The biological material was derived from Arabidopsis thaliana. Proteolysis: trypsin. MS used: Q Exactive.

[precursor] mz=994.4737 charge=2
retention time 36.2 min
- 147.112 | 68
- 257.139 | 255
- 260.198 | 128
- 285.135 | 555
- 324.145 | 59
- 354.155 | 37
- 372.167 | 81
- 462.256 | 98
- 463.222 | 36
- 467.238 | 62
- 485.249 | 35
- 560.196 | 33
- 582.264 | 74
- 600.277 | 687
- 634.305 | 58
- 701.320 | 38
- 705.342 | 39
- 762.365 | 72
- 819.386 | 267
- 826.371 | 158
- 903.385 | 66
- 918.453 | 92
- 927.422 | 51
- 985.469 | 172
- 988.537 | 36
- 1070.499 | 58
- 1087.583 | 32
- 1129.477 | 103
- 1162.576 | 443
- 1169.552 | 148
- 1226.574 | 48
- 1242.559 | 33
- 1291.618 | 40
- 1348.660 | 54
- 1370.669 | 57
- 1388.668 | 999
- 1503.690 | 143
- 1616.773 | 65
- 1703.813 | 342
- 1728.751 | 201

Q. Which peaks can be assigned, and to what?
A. 147.112 y1+, 257.139 a2+, 260.198 y2+, 285.135 b2+, 354.155 b3-H2O+, 372.167 b3+, 462.256 y4+, 463.222 internal FSLD, 467.238 b4-H2O+, 485.249 b4+, 582.264 b5-H2O+, 600.277 b5+, 634.305 y6+, 705.342 y7+, 762.365 y8+, 819.386 y9+, 826.371 b7+, 918.453 y10+, 985.469 precursor-H2O++, 1070.499 b9+, 1162.576 y12+, 1169.552 b10+, 1226.574 b11+, 1291.618 y13+, 1370.669 y14-H2O+, 1388.668 y14+, 1503.690 y15+, 1616.773 y16+, 1703.813 y17+, 1728.751 b17+

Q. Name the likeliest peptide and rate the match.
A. HFSLDPEPFVGGAGDSDIK (confident, 99%)

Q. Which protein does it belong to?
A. tRNA-binding domain-containing protein (AXX17_At2g37780, A0A178W0Z8), residues 16 to 34 (shared; other genes: 1).

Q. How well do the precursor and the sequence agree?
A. Error in ppm: +0.3 (calculated m/z 994.4734).

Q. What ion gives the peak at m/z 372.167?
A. Ion b3+ is the peak at m/z 372.167: the first 3 residues (HFS), charge 1+.

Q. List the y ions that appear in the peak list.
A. y1, y2, y4, y6, y7, y8, y9, y10, y12, y13, y14, y15, y16 and y17.